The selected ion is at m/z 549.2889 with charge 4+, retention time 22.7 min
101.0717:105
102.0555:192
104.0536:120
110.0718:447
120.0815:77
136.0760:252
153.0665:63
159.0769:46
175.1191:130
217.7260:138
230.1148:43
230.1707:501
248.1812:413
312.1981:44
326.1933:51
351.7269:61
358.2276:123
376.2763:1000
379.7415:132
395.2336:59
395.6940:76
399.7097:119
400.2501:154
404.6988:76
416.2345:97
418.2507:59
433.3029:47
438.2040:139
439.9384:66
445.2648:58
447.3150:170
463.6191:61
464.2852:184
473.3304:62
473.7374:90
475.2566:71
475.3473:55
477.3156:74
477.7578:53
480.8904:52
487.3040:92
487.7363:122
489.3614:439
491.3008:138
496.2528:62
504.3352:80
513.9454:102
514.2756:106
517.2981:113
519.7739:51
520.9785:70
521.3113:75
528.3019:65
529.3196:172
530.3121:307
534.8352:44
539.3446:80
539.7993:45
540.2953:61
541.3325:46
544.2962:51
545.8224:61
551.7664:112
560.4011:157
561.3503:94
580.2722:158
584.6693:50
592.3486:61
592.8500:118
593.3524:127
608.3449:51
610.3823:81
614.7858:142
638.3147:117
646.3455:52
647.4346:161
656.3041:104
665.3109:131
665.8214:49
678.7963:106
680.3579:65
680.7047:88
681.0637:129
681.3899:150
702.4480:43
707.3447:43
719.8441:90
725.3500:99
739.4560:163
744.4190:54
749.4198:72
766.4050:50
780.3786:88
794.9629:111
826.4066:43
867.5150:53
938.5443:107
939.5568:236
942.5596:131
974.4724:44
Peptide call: [TMT6plex]-M[Oxidation]HVM[Oxidation]DVQGSTEASAIK[TMT6plex]
Assignment confidence: 0.99
Calculated monoisotopic mass: 2193.1175 Da
Precursor mass error: +4.1 ppm
Bond coverage: 8 of 15
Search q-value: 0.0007
Protein: Protein disulfide-isomerase A4 (Pdia4, P38659)
Position in protein: 369-384
Species: Rattus norvegicus
Neutral mass: 2193.126 Da
Ion assignments:
- 101.0717: imm(Q)
- 102.0555: imm(E)
- 104.0536: imm(M)
- 110.0718: imm(H)
- 230.1148: int ASA
- 230.1707: tag ion
- 376.2763: y1
- 438.2040: b5^2+
- 487.7363: b6^2+
- 489.3614: y2
- 496.2528: b2-H2O
- 551.7664: b7^2+
- 560.4011: y3
- 580.2722: b8^2+
- 614.7858: b9-H2O^2+
- 647.4346: y4
- 665.3109: b10-H2O^2+
- 974.4724: b6

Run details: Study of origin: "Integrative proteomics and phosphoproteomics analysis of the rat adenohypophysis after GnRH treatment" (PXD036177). Species of origin: Rattus norvegicus. Protease for the digest: trypsin. These are HCD spectra acquired on Q Exactive HF.